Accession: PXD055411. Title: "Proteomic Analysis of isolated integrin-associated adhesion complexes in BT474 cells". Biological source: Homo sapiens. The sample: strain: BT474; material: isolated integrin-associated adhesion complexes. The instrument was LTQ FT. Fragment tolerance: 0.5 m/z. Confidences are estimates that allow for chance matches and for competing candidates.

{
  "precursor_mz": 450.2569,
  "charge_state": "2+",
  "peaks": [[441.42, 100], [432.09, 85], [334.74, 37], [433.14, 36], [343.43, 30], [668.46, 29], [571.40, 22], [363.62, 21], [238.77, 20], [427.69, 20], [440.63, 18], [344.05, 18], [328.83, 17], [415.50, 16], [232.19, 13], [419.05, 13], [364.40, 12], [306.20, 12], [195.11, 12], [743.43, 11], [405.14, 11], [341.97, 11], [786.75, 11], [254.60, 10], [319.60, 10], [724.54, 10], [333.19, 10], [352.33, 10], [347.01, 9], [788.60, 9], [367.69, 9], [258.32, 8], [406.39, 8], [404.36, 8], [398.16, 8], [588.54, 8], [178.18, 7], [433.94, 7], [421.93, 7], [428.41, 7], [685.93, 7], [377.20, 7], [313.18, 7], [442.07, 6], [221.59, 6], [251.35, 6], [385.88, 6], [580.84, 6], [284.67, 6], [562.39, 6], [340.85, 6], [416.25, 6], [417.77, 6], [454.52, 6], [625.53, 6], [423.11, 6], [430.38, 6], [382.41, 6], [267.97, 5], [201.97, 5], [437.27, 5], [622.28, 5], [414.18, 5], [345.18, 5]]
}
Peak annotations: 232.19: y2, 334.74: b6²⁺, 441.42: parent-H2O²⁺, 571.40: b5, 668.46: b6, 743.43: y7
Suggested sequence: RP(+15.99)STLPGR (0.80); else RPSTLP(+15.99)GR (0.05)
Localization is not certain.